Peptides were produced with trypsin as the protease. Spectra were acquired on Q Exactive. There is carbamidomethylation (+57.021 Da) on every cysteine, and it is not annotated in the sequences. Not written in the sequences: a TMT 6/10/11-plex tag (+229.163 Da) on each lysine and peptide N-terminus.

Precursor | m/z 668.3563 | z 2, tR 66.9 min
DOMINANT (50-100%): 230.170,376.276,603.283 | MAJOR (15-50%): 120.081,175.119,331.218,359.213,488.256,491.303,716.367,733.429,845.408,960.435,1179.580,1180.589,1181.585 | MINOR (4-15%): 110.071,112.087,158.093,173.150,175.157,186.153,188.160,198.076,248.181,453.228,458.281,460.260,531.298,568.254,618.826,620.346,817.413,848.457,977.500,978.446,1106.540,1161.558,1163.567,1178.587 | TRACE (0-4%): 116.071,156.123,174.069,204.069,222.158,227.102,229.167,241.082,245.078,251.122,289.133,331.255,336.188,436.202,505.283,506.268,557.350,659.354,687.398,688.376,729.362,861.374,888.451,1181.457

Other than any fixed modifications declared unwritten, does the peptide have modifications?
No modification to report.

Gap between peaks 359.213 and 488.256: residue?
Gap: 129.043 | Match: glutamate (E) | Residue mass: 129.043

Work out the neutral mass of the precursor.
With 1.00728 as the proton mass, (m/z − 1.00728) × 2 = 1334.698 Da.

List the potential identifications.
EEDLEDK
P(correct): 0.99
Close rivals: none close

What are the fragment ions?
* 376.28 = y1 +K
* 491.30 = y2 +D
* 620.35 = y3 +E
* 733.43 = y4 +L
* 848.46 = y5 +D
* 977.50 = y6 +E
* 359.21 = b1 +E
* 488.26 = b2 +E
* 603.28 = b3 +D
* 716.37 = b4 +L
* 845.41 = b5 +E
* 960.44 = b6 +D
* 331.22 = a1
* 460.26 = a2
* 688.38 = a4
* 817.41 = a5
* 659.35 = p-18^2+
* 245.08 = int. ED
* 230.17 = whole tag